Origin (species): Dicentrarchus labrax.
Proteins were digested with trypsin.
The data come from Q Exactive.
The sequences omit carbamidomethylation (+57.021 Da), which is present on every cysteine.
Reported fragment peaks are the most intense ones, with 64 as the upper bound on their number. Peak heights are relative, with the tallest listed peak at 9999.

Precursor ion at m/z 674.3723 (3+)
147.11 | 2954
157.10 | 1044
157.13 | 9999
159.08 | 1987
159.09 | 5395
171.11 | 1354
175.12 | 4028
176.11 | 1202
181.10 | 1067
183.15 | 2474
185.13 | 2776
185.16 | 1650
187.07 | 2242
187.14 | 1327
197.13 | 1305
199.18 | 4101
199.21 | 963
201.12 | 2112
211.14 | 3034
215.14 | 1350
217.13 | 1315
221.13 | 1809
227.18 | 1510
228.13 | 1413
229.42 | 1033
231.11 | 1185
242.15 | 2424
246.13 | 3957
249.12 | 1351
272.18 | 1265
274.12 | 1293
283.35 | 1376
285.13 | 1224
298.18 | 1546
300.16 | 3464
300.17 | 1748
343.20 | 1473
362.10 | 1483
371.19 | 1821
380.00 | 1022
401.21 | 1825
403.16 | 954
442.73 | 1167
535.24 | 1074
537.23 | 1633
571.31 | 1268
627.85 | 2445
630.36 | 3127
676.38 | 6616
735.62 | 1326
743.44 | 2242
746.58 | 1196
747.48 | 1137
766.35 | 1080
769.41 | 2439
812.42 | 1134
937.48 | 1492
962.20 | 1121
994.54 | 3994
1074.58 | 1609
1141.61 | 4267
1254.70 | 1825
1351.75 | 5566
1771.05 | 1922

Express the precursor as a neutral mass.
It comes to 2020.095 Da, via (m/z − 1.00728) × 3.

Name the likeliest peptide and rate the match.
ALGELWPLFGGHLTKPER
Probability: 99%

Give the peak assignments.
{"y_1": 175.12, "y_3": 401.21, "y_5": 630.36, "y_6": 743.44, "y_9": 994.54, "y_10^2": 571.31, "y_11": 1254.70, "y_11^2": 627.85, "y_12": 1351.75, "y_12^2": 676.38, "y_13^2": 769.41, "b_2": 185.13, "b_3": 242.15, "b_4": 371.19, "b_11": 1141.61, "a_2": 157.13, "a_4": 343.20, "int(GE-CO)": 159.08, "int(LG)": 171.11, "int(PL-CO)": 183.15, "int(GE)": 187.07, "int(LT-CO)": 187.14, "int(LT-H2O)": 197.13, "int(PL)": 211.14, "int(LT)": 215.14, "int(LW-CO)": 272.18, "int(LGE)": 300.16, "int(LW)": 300.17, "imm. W": 159.09}

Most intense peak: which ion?
Ion a_2 is the peak at m/z 157.13: the first 2 residues (AL), charge 1+, minus CO.